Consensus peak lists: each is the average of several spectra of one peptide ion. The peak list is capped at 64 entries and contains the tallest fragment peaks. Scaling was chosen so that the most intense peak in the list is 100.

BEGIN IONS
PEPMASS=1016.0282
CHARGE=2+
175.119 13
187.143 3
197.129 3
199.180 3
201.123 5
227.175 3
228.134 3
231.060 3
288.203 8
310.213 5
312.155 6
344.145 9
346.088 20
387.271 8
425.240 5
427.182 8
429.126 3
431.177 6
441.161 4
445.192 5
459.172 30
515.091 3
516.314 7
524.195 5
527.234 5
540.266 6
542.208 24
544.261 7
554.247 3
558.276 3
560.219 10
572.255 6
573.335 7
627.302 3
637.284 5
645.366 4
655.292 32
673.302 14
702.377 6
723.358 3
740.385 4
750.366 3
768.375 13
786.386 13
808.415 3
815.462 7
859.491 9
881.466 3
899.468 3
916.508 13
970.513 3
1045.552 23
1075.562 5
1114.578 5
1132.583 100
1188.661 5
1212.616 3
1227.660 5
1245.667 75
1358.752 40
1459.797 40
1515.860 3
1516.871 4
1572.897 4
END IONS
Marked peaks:
mz,ion
175.119,y1
288.203,y2
387.271,y3
573.335,y4
702.377,y5
815.462,y6
916.508,y7
1045.552,y8
1132.583,y9
1245.667,y10
1358.752,y11
1459.797,y12
344.145,b3
459.172,b4
572.255,b5
673.302,b6
786.386,b7
899.468,b8
1114.578,y9-H2O
558.276,y9-NH3++
1227.660,y10-H2O
441.161,b4-H2O
554.247,b5-H2O
655.292,b6-H2O
768.375,b7-H2O
881.466,b8-H2O
201.123,a2
431.177,a4
544.261,a5
199.180,LL-CO internal
227.175,LL internal
231.060,DD internal
346.088,DDD internal
445.192,DDLT internal
Plausible peptides:
1. IDDDLTLLSETLEE(cam)VLR, 50%
2. IDDDLTLLSETLE(cam)EVLR, 50%
The site of the modification is ambiguous.
Source protein: Protein ElaB (elaB, P0AEH5)
Location: 10-26

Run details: Organism of origin: Escherichia coli. Tandem mass spectra were obtained by HCD.